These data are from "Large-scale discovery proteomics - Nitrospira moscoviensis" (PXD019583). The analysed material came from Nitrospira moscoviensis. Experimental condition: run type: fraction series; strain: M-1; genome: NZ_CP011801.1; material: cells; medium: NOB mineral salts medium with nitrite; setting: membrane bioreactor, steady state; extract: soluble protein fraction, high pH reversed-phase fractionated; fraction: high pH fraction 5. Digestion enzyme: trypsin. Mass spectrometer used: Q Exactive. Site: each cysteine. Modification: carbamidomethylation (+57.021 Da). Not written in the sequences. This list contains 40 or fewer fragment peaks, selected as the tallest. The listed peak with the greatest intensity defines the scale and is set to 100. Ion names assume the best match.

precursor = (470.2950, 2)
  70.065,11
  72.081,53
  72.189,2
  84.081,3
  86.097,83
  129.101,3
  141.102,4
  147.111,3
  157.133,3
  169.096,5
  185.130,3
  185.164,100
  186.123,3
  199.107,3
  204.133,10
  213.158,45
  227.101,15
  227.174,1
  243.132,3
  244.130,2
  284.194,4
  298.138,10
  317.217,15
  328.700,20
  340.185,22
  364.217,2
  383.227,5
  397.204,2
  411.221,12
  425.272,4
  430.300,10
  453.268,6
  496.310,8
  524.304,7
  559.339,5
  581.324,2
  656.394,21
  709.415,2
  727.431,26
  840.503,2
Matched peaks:
imm. P: 70.065
imm. V: 72.081
imm. K-NH3: 84.081
imm. L/I: 86.097
y1-H2O: 129.101
internal-AP-CO: 141.102
y1: 147.111
internal-AP: 169.096
a2: 185.164
y2-H2O: 186.123
internal-PE-CO: 199.107
y2: 204.133
b2: 213.158
internal-PE: 227.101
internal-LL: 227.174
internal-EL: 243.132
b3: 284.194
internal-APE: 298.138
y3: 317.217
y6^2+: 328.700
internal-PEL: 340.185
y7^2+: 364.217
internal-IAPE: 411.221
y4: 430.300
internal-PELL: 453.268
y5: 559.339
y6: 656.394
y7-H2O: 709.415
y7: 727.431
Sequence: VIAPELLGK
Assignment confidence: 0.99
Modifications: none | Molecular formula: C44H78N10O12 | Monoisotopic mass: 938.5801 Da | Bond coverage: 7 of 8 | Protein's organism: Nitrospira moscoviensis | Residues the ladder does not order: V1-I2